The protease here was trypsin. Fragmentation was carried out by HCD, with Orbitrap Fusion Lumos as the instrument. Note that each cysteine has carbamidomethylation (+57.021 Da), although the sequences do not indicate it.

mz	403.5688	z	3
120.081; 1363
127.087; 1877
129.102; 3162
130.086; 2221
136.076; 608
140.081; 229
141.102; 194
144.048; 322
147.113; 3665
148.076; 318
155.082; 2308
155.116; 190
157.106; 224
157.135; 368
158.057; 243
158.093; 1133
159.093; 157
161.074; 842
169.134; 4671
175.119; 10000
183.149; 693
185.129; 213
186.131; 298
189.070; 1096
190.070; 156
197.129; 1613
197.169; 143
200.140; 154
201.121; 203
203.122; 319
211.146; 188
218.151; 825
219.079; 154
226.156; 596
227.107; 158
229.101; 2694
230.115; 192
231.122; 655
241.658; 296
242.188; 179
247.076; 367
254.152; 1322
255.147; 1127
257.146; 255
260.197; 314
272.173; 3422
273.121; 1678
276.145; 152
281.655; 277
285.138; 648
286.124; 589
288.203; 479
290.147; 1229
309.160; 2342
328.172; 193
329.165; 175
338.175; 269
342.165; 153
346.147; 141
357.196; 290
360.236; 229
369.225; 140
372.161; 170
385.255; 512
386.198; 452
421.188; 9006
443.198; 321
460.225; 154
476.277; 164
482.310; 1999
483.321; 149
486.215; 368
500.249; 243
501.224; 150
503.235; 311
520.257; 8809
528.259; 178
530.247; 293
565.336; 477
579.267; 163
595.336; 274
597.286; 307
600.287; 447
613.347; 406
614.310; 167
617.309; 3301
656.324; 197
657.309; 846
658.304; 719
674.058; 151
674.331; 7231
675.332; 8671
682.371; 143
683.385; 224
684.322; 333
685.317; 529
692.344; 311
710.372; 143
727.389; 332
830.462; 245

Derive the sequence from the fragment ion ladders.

Charge 3+ and m/z 403.5688 put the neutral mass of the precursor at 1207.685 Da.

In the y series, reading runs from the C-terminus and begins at water plus a proton (19.018):
y1 175.119: +156.101 = R
y2 272.173: +97.054 = P
y3 385.255: +113.082 = L/I
y4 482.310: +97.055 = P
y6 683.385: +201.075 = a mass that would fit N + S
y7 830.462: +147.077 = F
The last y ion falls 378.23 short of MH+, which corresponds to a gap that this step does not resolve

b ladder (N-terminus first), start = proton (1.007):
b2 242.188: +241.181 = a mass that would fit K + L/I
b 613.347: +371.159 = a gap that this step does not resolve
b 727.389: +114.042 = N

b 242.188 plus y 830.462 differs from the neutral mass plus two protons by 137.05 = H
b 613.347 plus y 683.385 differs from the neutral mass plus two protons by 87.03 = S

That gives (241.181 Da)HFSNPLPR; these steps do not settle the rest. L = Leu or Ile.

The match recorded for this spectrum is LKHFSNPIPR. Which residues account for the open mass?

241.181 Da is LK, whose residues add up to 241.179.
Calculated mass 1207.683 Da; observed 1207.685 Da.

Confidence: 0.99
Peak labels: y1 175.119; y2 272.173; y3 385.255; y4 482.310; y4^2 241.658; y6 683.385; y7 830.462; b2 242.188; b5 613.347; b6 727.389; y1-NH3 158.093; y2-NH3 255.147; b5-H2O 595.336; b6-NH3 710.372; immonium F 120.081
Another precursor seems to contribute: MGPVMDR, charge 2, m/z 403.19; its peaks: b2 189.070; b3 286.124; y2 290.147; y3 421.188; y4 520.257; y5 617.309; y6 674.331